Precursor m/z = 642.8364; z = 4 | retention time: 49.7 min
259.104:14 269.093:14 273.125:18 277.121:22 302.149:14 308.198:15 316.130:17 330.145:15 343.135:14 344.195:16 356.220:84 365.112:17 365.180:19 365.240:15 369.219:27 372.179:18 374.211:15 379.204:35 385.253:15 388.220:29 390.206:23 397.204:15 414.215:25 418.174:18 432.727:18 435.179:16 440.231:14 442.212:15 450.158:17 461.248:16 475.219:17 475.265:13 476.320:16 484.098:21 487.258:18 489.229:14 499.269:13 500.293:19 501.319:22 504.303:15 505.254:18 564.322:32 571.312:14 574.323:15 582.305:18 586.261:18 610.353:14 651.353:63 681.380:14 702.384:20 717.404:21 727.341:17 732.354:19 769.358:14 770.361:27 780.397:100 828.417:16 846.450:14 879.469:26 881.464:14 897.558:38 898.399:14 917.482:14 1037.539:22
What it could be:
#1 LLEFAQKLEEAC(cam)VGTVESGKMTK	highly likely
Modified residues: carbamidomethylation on C12
Molecular formula: C111H186N28O37S2
Theoretical neutral mass: 2567.2975 Da
Bond coverage: 9 of 22
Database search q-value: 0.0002
Precursor neutral mass: 2567.316 Da
Peak identities: b3 at 356.22, int(LEE) at 372.18, y3 at 379.20, int(LEF) at 390.21, y8^2 at 440.23, int(FAQK) at 475.27, y5 at 564.32, b5 at 574.32, y6 at 651.35, b6 at 702.38, y7 at 780.40, y8 at 879.47, y10 at 1037.54

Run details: The biological source of the sample is Hordeum vulgare. Sample conditions: strain: Morex. Proteolysis was carried out with trypsin. The mass spectrometer used for acquisition was maXis.